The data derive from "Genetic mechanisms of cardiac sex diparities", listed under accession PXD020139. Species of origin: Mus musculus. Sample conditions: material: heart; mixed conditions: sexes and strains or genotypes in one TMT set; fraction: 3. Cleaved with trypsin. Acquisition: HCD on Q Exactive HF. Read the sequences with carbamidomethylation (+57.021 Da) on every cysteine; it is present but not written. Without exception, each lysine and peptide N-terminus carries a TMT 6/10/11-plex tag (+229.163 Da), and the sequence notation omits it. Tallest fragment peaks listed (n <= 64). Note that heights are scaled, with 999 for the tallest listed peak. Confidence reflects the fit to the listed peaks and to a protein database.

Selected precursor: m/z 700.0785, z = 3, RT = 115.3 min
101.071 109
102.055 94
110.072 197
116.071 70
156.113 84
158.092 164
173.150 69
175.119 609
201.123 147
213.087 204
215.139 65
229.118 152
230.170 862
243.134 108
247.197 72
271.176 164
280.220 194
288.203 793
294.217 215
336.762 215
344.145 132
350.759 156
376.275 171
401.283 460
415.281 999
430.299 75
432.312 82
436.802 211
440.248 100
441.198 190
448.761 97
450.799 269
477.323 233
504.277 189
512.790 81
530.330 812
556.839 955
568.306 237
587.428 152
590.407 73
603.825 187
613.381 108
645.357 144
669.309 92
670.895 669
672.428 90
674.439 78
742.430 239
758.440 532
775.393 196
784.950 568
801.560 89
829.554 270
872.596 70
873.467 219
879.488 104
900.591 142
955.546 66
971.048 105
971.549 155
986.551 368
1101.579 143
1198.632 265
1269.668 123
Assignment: KLEAPDIDLDLELR [0.99]
Modified residues: only the fixed ones
Theoretical neutral mass: 2097.2087 Da
Mass error: +2.4 ppm
Explained intensity: 72%
Bonds covered: 12 of 13
Measured neutral mass: 2097.214 Da
Specificity: one end was not made by the enzyme
Assigned peaks:
175.119 → y1
288.203 → y2
530.330 → y4
645.357 → y5
758.440 → y6
873.467 → y7
986.551 → y8
1101.579 → y9
1198.632 → y10
1269.668 → y11
587.428 → b1
294.217 → b1++
350.759 → b2++
829.554 → b3
415.281 → b3++
900.591 → b4
450.799 → b4++
556.839 → b6++
613.381 → b7++
670.895 → b8++
784.950 → b10++
158.092 → y1-NH3
271.176 → y2-NH3
801.560 → a3
872.596 → a4
201.123 → int(DI-CO)
213.087 → int(PD)
215.139 → int(LE-CO)
229.118 → int(DI)
243.134 → int(LE)
344.145 → int(DID)
441.198 → int(PDID)
669.309 → int(PDIDLD)
102.055 → imm E
230.170 → whole tag